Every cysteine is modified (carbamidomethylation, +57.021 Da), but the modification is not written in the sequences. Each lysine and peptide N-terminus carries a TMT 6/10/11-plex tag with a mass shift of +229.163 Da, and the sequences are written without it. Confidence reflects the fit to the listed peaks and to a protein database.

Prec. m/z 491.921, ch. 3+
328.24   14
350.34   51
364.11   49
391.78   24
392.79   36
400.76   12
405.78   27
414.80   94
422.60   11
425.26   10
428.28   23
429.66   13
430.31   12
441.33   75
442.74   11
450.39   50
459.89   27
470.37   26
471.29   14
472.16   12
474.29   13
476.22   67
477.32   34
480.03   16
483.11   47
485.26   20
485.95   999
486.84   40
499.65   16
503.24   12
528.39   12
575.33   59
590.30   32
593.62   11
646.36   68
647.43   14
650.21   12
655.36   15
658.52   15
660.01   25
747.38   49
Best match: EACHTAVGMLR
Probability correct: 99%
Other contenders: none in contention
PTMs: only the fixed ones | Elemental formula: C58[13C]4H105N18[15N]O18S2 | Calculated mass: 1472.7431 Da | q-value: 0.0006 | From protein: Nucleolar 27S pre-rRNA processing Urb2/Npa2 C-terminal domain-containing protein (PAPYR_2978, A0ABQ8USQ2) | Measured neutral mass: 1472.741 Da
Assigned peaks: 476.22 [y4+], 575.33 [y5+], 646.36 [y6+], 747.38 [y7+], 590.30 [b3+], 414.80 [b5++], 450.39 [b6++], 485.95 [precursor-H2O+++], 647.43 [y6+ isotope]

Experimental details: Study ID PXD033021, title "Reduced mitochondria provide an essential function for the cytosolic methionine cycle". Species sampled: Paratrimastix pyriformis. Experimental condition: material: cells; tmt channels: differential centrifugation subcellular fractions (LOPIT). The digesting enzyme was trypsin. Instrument = Orbitrap Fusion; fragmentation = CID. Low-resolution MS/MS; allow 0.5 m/z on fragment masses.